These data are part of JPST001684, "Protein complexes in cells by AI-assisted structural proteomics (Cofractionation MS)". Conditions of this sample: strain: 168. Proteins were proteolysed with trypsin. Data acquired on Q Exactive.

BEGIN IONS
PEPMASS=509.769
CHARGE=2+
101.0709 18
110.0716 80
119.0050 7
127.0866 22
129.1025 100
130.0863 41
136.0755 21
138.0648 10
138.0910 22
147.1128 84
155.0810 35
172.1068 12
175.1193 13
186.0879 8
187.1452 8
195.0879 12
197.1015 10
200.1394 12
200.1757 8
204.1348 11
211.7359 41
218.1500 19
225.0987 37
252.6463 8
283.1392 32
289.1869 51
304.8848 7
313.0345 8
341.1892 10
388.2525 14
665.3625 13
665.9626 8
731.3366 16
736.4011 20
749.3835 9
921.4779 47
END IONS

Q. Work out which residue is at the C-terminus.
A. Lysine, K.

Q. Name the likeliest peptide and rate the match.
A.
1. PGQANYVAAK	0.99

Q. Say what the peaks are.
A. 147.1128 -> y1, 218.1500 -> y2, 289.1869 -> y3, 388.2525 -> y4, 665.3625 -> y6, 736.4011 -> y7, 921.4779 -> y9, 155.0810 -> b2, 283.1392 -> b3, 129.1025 -> y1-H2O, 130.0863 -> y1-NH3, 200.1394 -> y2-H2O, 127.0866 -> a2, 186.0879 -> internal GQ, 101.0709 -> immonium Q, 136.0755 -> immonium Y

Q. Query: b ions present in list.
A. b2 and b3.

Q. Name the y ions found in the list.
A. y1, y2, y3, y4, y6, y7 and y9.

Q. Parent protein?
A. 3-oxoacyl-[acyl-carrier-protein] reductase FabG (fabG, P51831), residues 149 to 158.

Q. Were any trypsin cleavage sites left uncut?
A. None present.